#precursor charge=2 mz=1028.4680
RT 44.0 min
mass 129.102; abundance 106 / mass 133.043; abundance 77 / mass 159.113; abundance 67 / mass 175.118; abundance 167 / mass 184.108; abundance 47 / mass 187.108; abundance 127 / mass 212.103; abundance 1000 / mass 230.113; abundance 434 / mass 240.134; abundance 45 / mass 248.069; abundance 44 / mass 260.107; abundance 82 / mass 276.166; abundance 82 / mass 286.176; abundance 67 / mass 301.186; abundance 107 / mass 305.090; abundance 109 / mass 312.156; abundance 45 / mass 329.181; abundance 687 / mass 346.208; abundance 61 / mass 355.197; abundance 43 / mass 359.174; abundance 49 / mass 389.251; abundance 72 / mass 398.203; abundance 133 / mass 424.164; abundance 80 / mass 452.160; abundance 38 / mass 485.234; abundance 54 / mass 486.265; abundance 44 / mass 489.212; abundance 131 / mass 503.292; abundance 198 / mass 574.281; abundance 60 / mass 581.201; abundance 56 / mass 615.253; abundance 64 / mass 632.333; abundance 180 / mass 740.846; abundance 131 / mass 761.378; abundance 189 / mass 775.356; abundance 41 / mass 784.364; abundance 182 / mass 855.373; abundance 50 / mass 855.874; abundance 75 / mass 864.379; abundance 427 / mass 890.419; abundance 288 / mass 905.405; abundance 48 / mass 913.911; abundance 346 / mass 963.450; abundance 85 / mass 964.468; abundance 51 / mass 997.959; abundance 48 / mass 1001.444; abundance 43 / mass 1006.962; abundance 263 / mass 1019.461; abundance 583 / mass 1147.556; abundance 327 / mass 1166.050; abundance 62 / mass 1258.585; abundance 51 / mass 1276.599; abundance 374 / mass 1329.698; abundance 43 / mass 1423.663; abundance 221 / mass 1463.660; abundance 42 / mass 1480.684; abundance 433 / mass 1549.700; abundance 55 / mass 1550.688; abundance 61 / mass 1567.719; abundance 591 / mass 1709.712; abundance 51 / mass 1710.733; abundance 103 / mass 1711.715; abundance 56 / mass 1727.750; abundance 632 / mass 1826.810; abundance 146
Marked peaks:
133.04	immonium C(cam)
175.12	y1
212.10	b2-H2O
230.11	b2
248.07	C(+57.02)S internal
260.11	VC(+57.02) internal
276.17	y2
301.19	a3
305.09	C(+57.02)SG internal
329.18	b3
359.17	VVC(+57.02) internal
389.25	y3
452.16	C(+57.02)SGF internal
486.27	y4-NH3
489.21	b4
503.29	y4
574.28	y9++
615.25	b6-H2O
632.33	y5
740.85	y12++
761.38	y6
775.36	y13-H2O++
784.36	y13++
855.37	y14-H2O++
855.87	y14-H2O++ 13C
864.38	y14++
890.42	y7
905.41	y15-NH3++
913.91	y15++
963.45	y16++
1001.44	y8-H2O
1019.46	y8
1147.56	y9
1258.59	y10-H2O
1276.60	y10
1423.66	y11
1463.66	y12-NH3
1480.68	y12
1549.70	y13-H2O
1550.69	y13-NH3
1567.72	y13
1710.73	y14-NH3
1727.75	y14
1826.81	y15
Assignment: (+43.01)-SVVC(+57.02)SGFEKEEEENLTR - high, 99%
Mods: carbamylation on the N-terminus and carbamidomethylation on C4 | Formula: C84H134N24O34S | Theoretical neutral mass: 2054.9215 Da | Precursor mass error: -0.0 ppm | Cleavages seen: 16 of 16 | Protein's organism: Homo sapiens | Observed mass: 2054.921 Da | Stretches of unproven order: none

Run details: The sample analysed here came from Homo sapiens. Conditions of this sample: clinical group: histologically normal; time: fetal; material: testis; extract: basic reversed-phase peptide fractionation; method: basic reversed-phase fractionation, LTQ Orbitrap Elite; fraction: 09. The proteins had been digested by trypsin. MS2 fragmentation method: HCD.